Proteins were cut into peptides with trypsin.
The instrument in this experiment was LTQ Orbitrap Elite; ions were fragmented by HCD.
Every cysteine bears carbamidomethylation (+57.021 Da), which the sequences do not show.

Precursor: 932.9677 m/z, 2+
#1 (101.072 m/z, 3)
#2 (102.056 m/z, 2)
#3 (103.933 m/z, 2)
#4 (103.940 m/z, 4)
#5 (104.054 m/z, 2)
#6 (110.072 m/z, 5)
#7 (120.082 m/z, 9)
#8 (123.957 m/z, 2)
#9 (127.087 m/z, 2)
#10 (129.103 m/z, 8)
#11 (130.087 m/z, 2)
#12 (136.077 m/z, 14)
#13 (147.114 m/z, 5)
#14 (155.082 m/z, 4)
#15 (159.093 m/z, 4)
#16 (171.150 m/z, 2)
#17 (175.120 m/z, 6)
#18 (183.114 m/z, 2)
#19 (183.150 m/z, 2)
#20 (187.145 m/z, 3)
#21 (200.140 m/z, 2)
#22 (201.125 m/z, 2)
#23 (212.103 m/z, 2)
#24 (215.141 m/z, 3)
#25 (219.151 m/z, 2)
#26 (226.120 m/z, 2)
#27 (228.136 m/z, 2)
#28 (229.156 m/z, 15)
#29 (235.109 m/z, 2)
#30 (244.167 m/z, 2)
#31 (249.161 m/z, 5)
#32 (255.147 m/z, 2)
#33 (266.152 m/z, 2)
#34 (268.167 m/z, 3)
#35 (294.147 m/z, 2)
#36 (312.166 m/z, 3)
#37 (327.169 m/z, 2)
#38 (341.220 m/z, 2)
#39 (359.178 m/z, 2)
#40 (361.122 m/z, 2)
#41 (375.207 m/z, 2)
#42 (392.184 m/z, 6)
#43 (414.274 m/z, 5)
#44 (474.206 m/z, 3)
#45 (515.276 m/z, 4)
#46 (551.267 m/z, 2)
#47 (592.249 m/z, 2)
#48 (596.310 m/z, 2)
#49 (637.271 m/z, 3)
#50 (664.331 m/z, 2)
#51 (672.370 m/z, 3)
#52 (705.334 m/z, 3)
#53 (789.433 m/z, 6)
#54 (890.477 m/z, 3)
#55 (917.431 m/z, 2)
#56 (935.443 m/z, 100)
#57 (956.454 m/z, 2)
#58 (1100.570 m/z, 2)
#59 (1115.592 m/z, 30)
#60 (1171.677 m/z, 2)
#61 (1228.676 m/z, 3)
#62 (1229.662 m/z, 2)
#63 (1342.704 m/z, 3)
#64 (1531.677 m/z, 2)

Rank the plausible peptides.
IYDMNLPQTPLEQFR
Posterior probability: 99%

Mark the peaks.
| m/z | ion |
|---|---|
| 1115.592 | y9 |
| 136.077 | immonium Y |
| 120.082 | immonium F |
| 175.120 | y1 |
| 789.433 | y6 |
| 392.184 | b3 |
| 249.161 | a2 |
| 637.271 | b5 |
| 890.477 | y7 |
| 101.072 | immonium Q |
| 474.206 | int DMNL |
| 1228.676 | y10 |
| 104.054 | immonium M |
| 361.122 | int DMN |
| 327.169 | int PQT |
| 359.178 | int MNL |
| 102.056 | immonium E |

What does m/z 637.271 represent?
At m/z 637.271 the ion is b5, which denotes the first 5 residues (IYDMN), charge 1+.

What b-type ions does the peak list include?
b3 and b5.

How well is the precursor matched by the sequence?
Calculated m/z 932.9667 implies an error of +1.0 ppm.

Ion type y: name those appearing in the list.
y1, y6, y7, y9 and y10.